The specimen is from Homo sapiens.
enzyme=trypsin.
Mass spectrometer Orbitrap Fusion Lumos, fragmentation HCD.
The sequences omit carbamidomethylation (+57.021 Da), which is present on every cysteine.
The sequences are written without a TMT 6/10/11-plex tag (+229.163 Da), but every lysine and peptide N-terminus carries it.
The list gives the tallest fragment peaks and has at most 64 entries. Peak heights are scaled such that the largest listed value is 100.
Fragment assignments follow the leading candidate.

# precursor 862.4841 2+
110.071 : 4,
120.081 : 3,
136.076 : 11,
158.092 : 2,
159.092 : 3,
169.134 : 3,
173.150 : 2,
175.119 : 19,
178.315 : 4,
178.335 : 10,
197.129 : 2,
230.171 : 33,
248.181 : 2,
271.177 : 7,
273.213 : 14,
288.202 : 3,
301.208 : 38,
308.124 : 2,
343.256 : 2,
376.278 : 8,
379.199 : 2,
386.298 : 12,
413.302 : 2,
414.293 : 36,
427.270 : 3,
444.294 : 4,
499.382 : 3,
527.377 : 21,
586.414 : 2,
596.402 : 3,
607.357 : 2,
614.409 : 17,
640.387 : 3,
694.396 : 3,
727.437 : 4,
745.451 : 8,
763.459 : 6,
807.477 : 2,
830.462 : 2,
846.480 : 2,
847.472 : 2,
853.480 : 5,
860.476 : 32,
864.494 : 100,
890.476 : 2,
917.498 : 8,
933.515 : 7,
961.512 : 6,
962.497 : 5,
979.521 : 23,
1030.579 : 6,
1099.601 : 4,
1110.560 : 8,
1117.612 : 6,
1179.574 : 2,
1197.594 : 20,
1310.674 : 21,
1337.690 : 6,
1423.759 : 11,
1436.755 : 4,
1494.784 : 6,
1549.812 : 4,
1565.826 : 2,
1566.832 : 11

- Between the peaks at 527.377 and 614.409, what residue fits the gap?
  Peak-to-peak difference 87.032; matches serine (S), residue mass 87.032.

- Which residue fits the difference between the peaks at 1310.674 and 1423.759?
  It works out to 113.085, which fits leucine or isoleucine (L/I) (residue mass 113.084).

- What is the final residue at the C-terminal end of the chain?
  Arginine (R).

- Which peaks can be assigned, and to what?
  175.119: y_1 +R | 288.202: y_2 +I | 444.294: y_4 +GV | 607.357: y_5 +Y | 694.396: y_6 +S | 807.477: y_7 +L | 864.494: y_8 +G | 979.521: y_9 +N(deam) | 1110.560: y_10 +M | 1197.594: y_11 +S | 1310.674: y_12 +L | 1423.759: y_13 +I | 301.208: b_1 +A | 414.293: b_2 +I | 527.377: b_3 +L | 614.409: b_4 +S | 745.451: b_5 +M | 860.476: b_6 +N(deam) | 917.498: b_7 +G | 1030.579: b_8 +L | 1117.612: b_9 +S | 1337.690: b_11 +YG | 1436.755: b_12 +V | 158.092: y_1-NH3 | 271.177: y_2-NH3 | 427.270: y_4-NH3 | 846.480: y_8-H2O | 847.472: y_8-NH3 | 961.512: y_9-H2O | 962.497: y_9-NH3 | 1179.574: y_11-H2O | 596.402: b_4-H2O | 727.437: b_5-H2O | 1099.601: b_9-H2O | 273.213: a_1 | 386.298: a_2 | 499.382: a_3 | 586.414: a_4 | 853.480: prec-H2O²⁺ | 308.124: internal-SYG | 136.076: immonium Y | 230.171: intact tag

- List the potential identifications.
  AILSMN(deam)GLSYGVIR - 0.99

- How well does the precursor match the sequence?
  Using the theoretical m/z of 862.4843, one obtains an error of -0.3 ppm.

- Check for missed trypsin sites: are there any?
  It has none.